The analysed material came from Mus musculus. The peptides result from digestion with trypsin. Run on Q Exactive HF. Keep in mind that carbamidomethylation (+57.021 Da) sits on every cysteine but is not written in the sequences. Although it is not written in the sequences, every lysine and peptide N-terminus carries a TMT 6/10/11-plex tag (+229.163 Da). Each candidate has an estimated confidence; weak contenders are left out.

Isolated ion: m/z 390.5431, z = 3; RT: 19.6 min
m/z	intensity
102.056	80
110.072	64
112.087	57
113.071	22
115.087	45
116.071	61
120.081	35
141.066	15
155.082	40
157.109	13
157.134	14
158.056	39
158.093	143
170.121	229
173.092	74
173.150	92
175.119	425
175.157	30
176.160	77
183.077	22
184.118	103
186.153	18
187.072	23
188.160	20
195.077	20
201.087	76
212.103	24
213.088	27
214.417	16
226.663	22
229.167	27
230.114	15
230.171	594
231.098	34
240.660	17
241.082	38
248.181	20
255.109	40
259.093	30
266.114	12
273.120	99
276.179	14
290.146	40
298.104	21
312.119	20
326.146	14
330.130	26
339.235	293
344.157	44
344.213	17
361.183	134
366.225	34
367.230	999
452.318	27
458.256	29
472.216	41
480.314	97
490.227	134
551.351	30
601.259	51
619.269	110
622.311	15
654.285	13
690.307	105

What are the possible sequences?
HIAEEADR
How sure: confident, 99%
Alternative assignments: nothing close

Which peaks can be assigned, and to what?
imm. E = 102.056; imm. H = 110.072; imm. R-NH3 = 112.087; y1-H2O = 157.109; y1-NH3 = 158.093; internal-AE-CO = 173.092; y1 = 175.119; internal-AE-H2O = 183.077; b1++ = 184.118; internal-AD = 187.072; internal-AE = 201.087; intact tag = 230.171; internal-EE-CO = 231.098; b2++ = 240.660; internal-EE-H2O = 241.082; internal-EE = 259.093; y2-NH3 = 273.120; b3++ = 276.179; y2 = 290.146; internal-AEE-H2O = 312.119; internal-AEE = 330.130; a1 = 339.235; y3-NH3 = 344.157; y3 = 361.183; b1 = 367.230; a2 = 452.318; y4-H2O = 472.216; b2 = 480.314; y4 = 490.227; b3 = 551.351; y5-H2O = 601.259; y5 = 619.269; y6 = 690.307

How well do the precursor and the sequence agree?
Error in ppm: +3.0 (calculated m/z 390.5419).